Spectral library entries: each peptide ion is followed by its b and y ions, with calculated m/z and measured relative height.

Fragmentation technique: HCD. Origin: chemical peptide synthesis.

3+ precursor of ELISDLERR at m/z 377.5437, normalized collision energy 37
166.11 = 33 <y2++>
175.12 = 96 <y1>
243.13 = 10 <b2>
287.18 = 100 <y4++>
344.69 = 8 <y5++>
388.21 = 95 <y6++>
444.75 = 33 <y7++>
671.36 = 15 <b6>

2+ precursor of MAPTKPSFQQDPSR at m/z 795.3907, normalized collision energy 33
175.12 = 5 <y1>
203.08 = 4 <b2>
300.14 = 3 <b3>
359.20 = 43 <y3>
401.19 = 2 <b4>
474.23 = 1 <y4>
531.25 = 4 <y9++>
595.30 = 11 <y10++>
602.29 = 2 <y5>
694.35 = 24 <y12++>
729.87 = 5 <y13++>
877.42 = 3 <y7>
964.45 = 5 <y8>
1061.50 = 100 <y9>
1189.60 = 6 <y10>
1231.58 = 3 <b11>
1290.64 = 3 <y11>
1387.70 = 5 <y12>

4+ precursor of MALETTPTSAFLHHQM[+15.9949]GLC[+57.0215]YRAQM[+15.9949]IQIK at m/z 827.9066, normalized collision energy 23
147.11 = 6 <y1>
203.08 = 37 <b2>
260.20 = 6 <y2>
316.17 = 25 <b3>
445.21 = 17 <b4>
546.26 = 3 <b5>
647.31 = 6 <b6>
769.38 = 5 <b14++>
769.38 = 5 <y18+++>
822.07 = 13 <y20+++>
822.41 = 21 <y13++>
888.11 = 100 <y22+++>
921.79 = 33 <y23+++>
955.47 = 53 <y24+++>
991.98 = 6 <b18++>
998.49 = 24 <y25+++>
1023.50 = 5 <y16++>
1036.18 = 13 <y26+++>
1059.86 = 5 <y27+++>
1283.13 = 3 <y21++>
1331.66 = 3 <y22++>

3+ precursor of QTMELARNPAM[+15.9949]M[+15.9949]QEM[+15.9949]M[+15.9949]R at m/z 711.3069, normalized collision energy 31
175.12 = 11 <y1>
230.11 = 62 <b2>
469.19 = 17 <y3>
510.68 = 22 <y7++>
594.73 = 28 <y9++>
598.23 = 33 <y4>
726.29 = 9 <y5>
729.80 = 25 <y11++>
765.32 = 100 <y12++>
821.86 = 77 <y13++>
873.33 = 26 <y6>
886.38 = 59 <y14++>
944.46 = 8 <b8>
951.90 = 69 <y15++>
1002.43 = 26 <y16++>
1020.36 = 23 <y7>

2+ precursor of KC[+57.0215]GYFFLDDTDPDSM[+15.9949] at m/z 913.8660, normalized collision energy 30
166.05 = 68 <y1>
253.09 = 48 <y2>
289.13 = 5 <b2>
368.11 = 4 <y3>
465.16 = 100 <y4>
509.22 = 9 <b4>
580.19 = 10 <y5>
656.29 = 15 <b5>
803.35 = 17 <b6>
911.29 = 3 <y8>
916.44 = 18 <b7>
1031.47 = 13 <b8>
1146.49 = 7 <b9>
1362.57 = 26 <b11>

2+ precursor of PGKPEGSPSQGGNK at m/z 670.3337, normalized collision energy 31
155.08 = 6 <b2>
283.18 = 41 <b3>
375.20 = 4 <y4>
529.25 = 14 <y11++>
593.30 = 17 <y12++>
621.81 = 8 <y13++>
653.33 = 5 <b7>
687.34 = 19 <y7>
774.37 = 4 <y8>
831.40 = 10 <y9>
965.47 = 4 <b10>
1057.49 = 100 <y11>

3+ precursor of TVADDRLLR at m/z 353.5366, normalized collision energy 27
175.12 = 8 <y1>
201.12 = 6 <b2>
279.20 = 12 <y4++>
288.20 = 2 <y2>
336.71 = 63 <y5++>
394.22 = 5 <y6++>
401.29 = 3 <y3>
429.74 = 100 <y7++>
479.28 = 27 <y8++>
771.40 = 1 <b7>

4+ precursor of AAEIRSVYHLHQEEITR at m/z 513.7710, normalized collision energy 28
143.08 = 13 <b2>
175.12 = 4 <y1>
272.12 = 1 <b3>
276.17 = 6 <y2>
388.20 = 4 <y6++>
388.20 = 4 <y9+++>
389.25 = 6 <y3>
442.56 = 1 <y10+++>
456.73 = 13 <y7++>
469.25 = 2 <b12+++>
512.26 = 4 <b13+++>
513.27 = 19 <y8++>
518.29 = 9 <y4>
555.28 = 5 <b14+++>
556.63 = 3 <y13+++>
581.80 = 8 <y9++>
594.32 = 29 <y14+++>
628.34 = 2 <b6>
637.33 = 100 <y15+++>
639.34 = 6 <b11++>
647.34 = 10 <y5>
661.01 = 88 <y16+++>
663.33 = 7 <y10++>
727.41 = 3 <b7>
756.38 = 3 <y12++>
775.39 = 11 <y6>
832.41 = 2 <b14++>
890.47 = 1 <b8>
912.45 = 9 <y7>
1025.54 = 2 <y8>
1140.62 = 1 <b10>

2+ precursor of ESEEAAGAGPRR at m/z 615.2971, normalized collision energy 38
175.12 = 53 <y1>
217.08 = 24 <b2>
307.18 = 16 <y6++>
342.70 = 18 <y7++>
346.12 = 26 <b3>
378.22 = 76 <y8++>
442.74 = 57 <y9++>
485.29 = 8 <y4>
507.26 = 11 <y10++>
550.78 = 100 <y11++>
556.33 = 6 <y5>
613.35 = 24 <y6>
684.39 = 18 <y7>
755.43 = 28 <y8>
1055.48 = 25 <b11>

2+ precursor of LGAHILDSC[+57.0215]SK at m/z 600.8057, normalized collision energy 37
147.11 = 29 <y1>
171.11 = 30 <b2>
234.14 = 48 <y2>
242.15 = 5 <b3>
355.16 = 1 <y6++>
360.71 = 3 <b7++>
379.21 = 91 <b4>
394.18 = 26 <y3>
404.22 = 3 <b8++>
480.23 = 36 <y8++>
481.21 = 74 <y4>
492.29 = 40 <b5>
515.75 = 5 <y9++>
544.26 = 12 <y10++>
596.23 = 42 <y5>
605.38 = 11 <b6>
709.32 = 100 <y6>
720.40 = 13 <b7>
807.44 = 8 <b8>
822.40 = 61 <y7>
959.46 = 9 <y8>
967.47 = 3 <b9>
1087.52 = 2 <y10>

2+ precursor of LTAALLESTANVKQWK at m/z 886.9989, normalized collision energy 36
147.11 = 18 <y1>
215.14 = 25 <b2>
286.18 = 30 <b3>
333.19 = 32 <y2>
357.21 = 100 <b4>
461.25 = 17 <y3>
470.30 = 39 <b5>
531.29 = 3 <y9++>
589.35 = 56 <y4>
595.81 = 3 <y10++>
688.41 = 13 <y5>
802.46 = 16 <y6>
873.49 = 16 <y7>
974.54 = 18 <y8>
1061.57 = 40 <y9>
1190.62 = 44 <y10>
1303.70 = 31 <y11>
1416.78 = 4 <y12>

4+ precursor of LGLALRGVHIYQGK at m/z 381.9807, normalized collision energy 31
147.11 = 11 <y1>
171.11 = 23 <b2>
204.13 = 27 <y2>
284.20 = 1 <b3>
304.67 = 2 <y5++>
332.19 = 17 <y3>
341.22 = 2 <b7++>
373.20 = 18 <y6++>
390.90 = 2 <y10+++>
414.58 = 11 <y11+++>
451.25 = 2 <y8++>
452.27 = 27 <y12+++>
459.29 = 21 <b9++>
471.28 = 100 <y13+++>
495.26 = 48 <y4>
529.30 = 4 <y9++>
585.84 = 14 <y10++>
608.34 = 32 <y5>
621.36 = 82 <y11++>
677.90 = 1 <y12++>
745.40 = 6 <y6>
780.51 = 4 <b8>
901.49 = 2 <y8>
917.57 = 4 <b9>